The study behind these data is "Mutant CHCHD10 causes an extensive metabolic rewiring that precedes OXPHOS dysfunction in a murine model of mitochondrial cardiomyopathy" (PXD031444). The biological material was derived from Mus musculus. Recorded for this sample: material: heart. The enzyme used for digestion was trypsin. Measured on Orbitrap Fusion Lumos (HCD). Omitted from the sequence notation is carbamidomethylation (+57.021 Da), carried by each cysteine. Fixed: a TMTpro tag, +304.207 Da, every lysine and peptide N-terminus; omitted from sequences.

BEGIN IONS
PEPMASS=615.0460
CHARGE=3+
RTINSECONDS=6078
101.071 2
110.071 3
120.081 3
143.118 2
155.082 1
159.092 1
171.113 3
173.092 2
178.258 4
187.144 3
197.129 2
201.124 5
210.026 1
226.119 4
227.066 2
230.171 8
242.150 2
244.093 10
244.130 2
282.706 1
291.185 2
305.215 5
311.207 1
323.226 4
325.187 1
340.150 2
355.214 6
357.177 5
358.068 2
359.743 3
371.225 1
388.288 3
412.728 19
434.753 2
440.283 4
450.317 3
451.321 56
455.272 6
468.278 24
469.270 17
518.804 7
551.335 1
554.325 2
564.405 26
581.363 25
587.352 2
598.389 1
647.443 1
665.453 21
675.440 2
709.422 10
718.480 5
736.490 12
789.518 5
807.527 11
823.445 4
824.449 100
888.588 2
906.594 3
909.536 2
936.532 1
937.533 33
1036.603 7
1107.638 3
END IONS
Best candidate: YIQDIVAATLK
Confidence in the match: confident, 99%
Modified residues: only the fixed ones
Theoretical neutral mass: 1842.1112 Da
Error: +2.7 ppm
Matched intensity: 76%
Organism: Mus musculus
Precursor neutral mass: 1842.116 Da
Peak identities:
824.449 b4+
451.321 y1+
937.533 b5+
564.405 y2+
581.363 b2+
468.278 b1+
665.453 y3+
736.490 y4+
807.527 y5+
244.093 int(QD)
709.422 b3+
1036.603 b6+
305.215 whole tag
789.518 y5-H2O+
718.480 y4-H2O+
357.177 int(IQD)
440.283 a1+
226.119 int(AAT-H2O)
906.594 y6+
171.113 int(VA)
359.743 y4-H2O++
1107.638 b7+
909.536 a5+
244.130 int(AAT)
242.150 int(IQ)
888.588 y6-H2O+
101.071 imm. Q
173.092 int(AT)
143.118 int(VA-CO)
155.082 int(AT-H2O)
282.706 y2++
647.443 y3-H2O+